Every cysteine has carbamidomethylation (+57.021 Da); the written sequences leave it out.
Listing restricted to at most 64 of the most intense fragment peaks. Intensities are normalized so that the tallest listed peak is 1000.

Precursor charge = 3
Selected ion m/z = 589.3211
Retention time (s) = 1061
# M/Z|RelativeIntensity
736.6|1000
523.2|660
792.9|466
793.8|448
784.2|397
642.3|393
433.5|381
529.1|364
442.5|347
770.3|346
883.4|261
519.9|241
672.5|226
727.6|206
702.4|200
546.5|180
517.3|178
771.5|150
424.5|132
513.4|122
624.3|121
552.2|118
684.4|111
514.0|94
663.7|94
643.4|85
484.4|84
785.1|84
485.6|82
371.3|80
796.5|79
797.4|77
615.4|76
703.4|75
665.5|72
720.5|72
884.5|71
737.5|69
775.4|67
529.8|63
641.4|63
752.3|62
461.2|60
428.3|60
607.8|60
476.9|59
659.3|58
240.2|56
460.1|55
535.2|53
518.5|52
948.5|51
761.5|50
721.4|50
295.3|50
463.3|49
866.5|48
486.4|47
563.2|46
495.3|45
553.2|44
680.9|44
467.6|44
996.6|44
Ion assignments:
442.5 → b7^2 or y7^2
495.3 → b4-H2O
513.4 → b4
529.1 → b13^3
535.2 → y4-NH3
546.5 → y13^3
552.2 → y4
553.2 → y4 isotope
607.8 → b10^2
624.3 → b5-H2O
642.3 → b5
643.4 → b5 isotope
665.5 → y5
672.5 → b11^2
727.6 → b12-H2O^2
736.6 → b12^2
752.3 → b6-H2O
770.3 → b6
771.5 → b6 isotope
792.9 → b13^2
796.5 → y6
883.4 → y7 or b7
996.6 → y8
Matches: {"ERNIEKISMLEKIY": "99%"}
Modifications: none
Error: -1.7 ppm
Cleavages seen: 10 of 13
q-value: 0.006
Protein match: Prothrombin (F2, P00734)
Species: Homo sapiens
Neutral mass: 1764.941 Da

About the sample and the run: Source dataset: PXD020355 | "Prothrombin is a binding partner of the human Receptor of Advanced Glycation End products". The sample comes from Homo sapiens. Experimental condition: material: plasma; extract: pull-down eluate, SDS-PAGE gel band, trypsin and chymotrypsin in-gel digest; fraction: gel spot 14. Digest: chymotrypsin. MS instrument: LTQ Orbitrap | fragmentation: CID. Low-resolution MS/MS; allow 0.5 m/z on fragment masses.